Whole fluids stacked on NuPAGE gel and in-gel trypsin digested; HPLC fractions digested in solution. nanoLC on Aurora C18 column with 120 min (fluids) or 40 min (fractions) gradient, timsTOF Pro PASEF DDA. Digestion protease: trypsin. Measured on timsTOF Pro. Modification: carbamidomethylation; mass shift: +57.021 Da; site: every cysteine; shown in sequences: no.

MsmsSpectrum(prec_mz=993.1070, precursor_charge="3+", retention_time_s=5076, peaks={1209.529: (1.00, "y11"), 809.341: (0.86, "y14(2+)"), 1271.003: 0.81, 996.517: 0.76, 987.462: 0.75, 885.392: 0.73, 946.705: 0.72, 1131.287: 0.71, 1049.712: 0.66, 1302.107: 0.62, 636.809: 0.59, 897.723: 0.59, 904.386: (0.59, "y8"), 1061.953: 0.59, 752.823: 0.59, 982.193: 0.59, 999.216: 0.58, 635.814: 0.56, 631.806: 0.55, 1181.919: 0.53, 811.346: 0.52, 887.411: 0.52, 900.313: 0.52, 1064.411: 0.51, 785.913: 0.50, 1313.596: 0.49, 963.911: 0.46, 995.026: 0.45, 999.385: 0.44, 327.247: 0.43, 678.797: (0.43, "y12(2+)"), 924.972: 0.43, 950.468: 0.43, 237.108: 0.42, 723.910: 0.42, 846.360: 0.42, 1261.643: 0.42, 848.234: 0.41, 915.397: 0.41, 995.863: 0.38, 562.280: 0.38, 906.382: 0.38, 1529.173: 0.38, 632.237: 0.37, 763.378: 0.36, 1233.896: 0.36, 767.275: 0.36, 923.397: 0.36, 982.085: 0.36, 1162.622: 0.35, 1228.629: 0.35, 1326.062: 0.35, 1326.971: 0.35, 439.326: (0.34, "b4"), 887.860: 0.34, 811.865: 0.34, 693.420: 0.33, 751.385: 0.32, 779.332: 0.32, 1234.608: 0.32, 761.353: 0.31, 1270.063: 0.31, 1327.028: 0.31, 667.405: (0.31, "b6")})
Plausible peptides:
* VIILNNWEM(ox)CANM(ox)FGTFEDTEDPAK, 90%
Calculated mass: 2976.2980 Da | Mass error: +0.4 ppm | Backbone bonds with an ion: 6 of 24 | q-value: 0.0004 | Order not fixed by the main ion series: V1-L4, W7-A11, N12-M13, G15-F17, E18-K25